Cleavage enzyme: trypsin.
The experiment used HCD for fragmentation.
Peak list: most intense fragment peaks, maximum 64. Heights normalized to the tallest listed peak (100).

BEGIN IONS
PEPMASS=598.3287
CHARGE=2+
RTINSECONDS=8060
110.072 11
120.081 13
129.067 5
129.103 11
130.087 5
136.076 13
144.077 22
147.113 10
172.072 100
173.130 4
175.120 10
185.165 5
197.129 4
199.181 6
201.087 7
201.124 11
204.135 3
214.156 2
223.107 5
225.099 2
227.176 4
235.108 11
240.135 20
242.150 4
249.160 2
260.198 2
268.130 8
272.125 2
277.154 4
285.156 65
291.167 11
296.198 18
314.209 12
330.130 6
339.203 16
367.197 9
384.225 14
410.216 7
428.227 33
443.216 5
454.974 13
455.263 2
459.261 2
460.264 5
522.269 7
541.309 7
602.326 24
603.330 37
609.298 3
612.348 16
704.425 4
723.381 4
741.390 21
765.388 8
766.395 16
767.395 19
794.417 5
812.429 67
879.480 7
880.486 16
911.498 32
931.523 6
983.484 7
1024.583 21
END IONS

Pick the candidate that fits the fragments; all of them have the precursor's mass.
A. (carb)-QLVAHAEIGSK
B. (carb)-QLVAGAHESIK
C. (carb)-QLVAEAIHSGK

C fits best. Matched b and y ions: 10 for A, 10 for B and 14 for C.

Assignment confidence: 0.99
Assignments:
| m/z | ion |
|---|---|
| 110.072 | imm(H) |
| 129.103 | y1-H2O |
| 130.087 | y1-NH3 |
| 144.077 | a1 |
| 147.113 | y1 |
| 172.072 | b1 |
| 201.087 | int. AE |
| 204.135 | y2 |
| 225.099 | int. HS |
| 268.130 | b2-NH3 |
| 272.125 | int. AEA |
| 285.156 | b2 |
| 291.167 | y3 |
| 367.197 | b3-NH3 |
| 384.225 | b3 |
| 410.216 | y4-H2O |
| 428.227 | y4 |
| 455.263 | b4 |
| 541.309 | y5 |
| 612.348 | y6 |
| 723.381 | y7-H2O |
| 741.390 | y7 |
| 794.417 | y8-H2O |
| 812.429 | y8 |
| 911.498 | y9 |
| 1024.583 | y10 |